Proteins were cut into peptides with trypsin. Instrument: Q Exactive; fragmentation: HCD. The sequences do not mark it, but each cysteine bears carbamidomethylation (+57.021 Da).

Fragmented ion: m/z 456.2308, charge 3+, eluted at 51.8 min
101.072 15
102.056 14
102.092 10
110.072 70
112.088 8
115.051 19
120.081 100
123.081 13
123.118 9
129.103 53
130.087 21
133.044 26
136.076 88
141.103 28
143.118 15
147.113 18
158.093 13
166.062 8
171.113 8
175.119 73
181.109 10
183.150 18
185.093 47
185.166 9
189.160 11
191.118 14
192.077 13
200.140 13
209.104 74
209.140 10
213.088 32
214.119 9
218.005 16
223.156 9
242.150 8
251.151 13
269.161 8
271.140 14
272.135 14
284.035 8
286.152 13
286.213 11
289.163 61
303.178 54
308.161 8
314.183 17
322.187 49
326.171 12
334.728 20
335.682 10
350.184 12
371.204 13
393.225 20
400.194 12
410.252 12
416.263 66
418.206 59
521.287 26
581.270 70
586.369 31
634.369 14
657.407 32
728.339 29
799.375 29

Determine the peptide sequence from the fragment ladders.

For the precursor at m/z 456.2308 in charge state 3+, the neutral mass is 1365.671 Da.

y ions read from the C-terminal end; the starting point is water plus a proton (19.018):
y1 175.119: +156.101 = R
y2 289.163: +114.044 = N
y3 418.206: +129.043 = E
y4 581.270: +163.064 = Y
y5 728.339: +147.069 = F
y6 799.375: +71.036 = A
What remains between the final y ion and the whole peptide (MH+)? 567.30 = an unassigned stretch

The b series goes from the N-terminus, and its starting value is a proton (1.007):
b2 213.088: +212.081 = perhaps D + P (order unknown)
b3 326.171: +113.083 = L/I

Across the two ladders, b 326.171 to the complement of y 799.375: 242.14 = perhaps E + L/I, or K + N (order unknown)

These steps get as far as [gap 212.081]L[gap 242.14]AFYENR, leaving the gaps open. I and L are not distinguished.

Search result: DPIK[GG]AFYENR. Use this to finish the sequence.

The gap of 212.081 is DP, calculated 212.080.
The gap of 242.14 is K[GG], calculated 242.138.
Whole peptide: calculated 1365.668 Da, measured 1365.671.

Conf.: 99%
Peaks accounted for:
120.081	imm(F)
136.076	imm(Y)
175.119	y1
581.270	y4
289.163	y2
418.206	y3
185.093	a2
213.088	b2
799.375	y6
728.339	y5
272.135	y2-NH3
102.056	imm(E)
158.093	y1-NH3
326.171	b3
400.194	y6 2+
112.088	imm(R-NH3)
308.161	b3-H2O